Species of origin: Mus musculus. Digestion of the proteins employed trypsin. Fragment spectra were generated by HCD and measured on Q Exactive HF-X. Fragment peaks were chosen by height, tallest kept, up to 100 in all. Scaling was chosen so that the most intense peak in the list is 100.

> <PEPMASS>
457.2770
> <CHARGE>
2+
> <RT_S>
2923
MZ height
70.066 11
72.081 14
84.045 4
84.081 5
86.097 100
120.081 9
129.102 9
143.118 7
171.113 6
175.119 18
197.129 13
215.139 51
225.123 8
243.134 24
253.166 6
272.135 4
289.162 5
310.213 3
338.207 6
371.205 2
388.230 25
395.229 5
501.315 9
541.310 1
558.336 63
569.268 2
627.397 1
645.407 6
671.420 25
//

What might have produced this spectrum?
ELIGIVNR (99%)

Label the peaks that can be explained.
72.081 (immonium V), 84.045 (immonium E-H2O), 86.097 (immonium L/I), 143.118 (int IG-CO), 171.113 (int IG), 175.119 (y1), 215.139 (a2), 225.123 (b2-H2O), 243.134 (b2), 272.135 (y2-NH3), 289.162 (y2), 338.207 (b3-H2O), 371.205 (y3-NH3), 388.230 (y3), 395.229 (b4-H2O), 501.315 (y4), 541.310 (y5-NH3), 558.336 (y5), 671.420 (y6)

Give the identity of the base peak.
m/z 86.097 is immonium L/I: the immonium ion of leucine or isoleucine.

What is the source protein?
DNA repair and recombination protein RAD54-like (Rad54l, P70270), residues 383 to 390.

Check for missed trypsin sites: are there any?
Missed cleavages: none.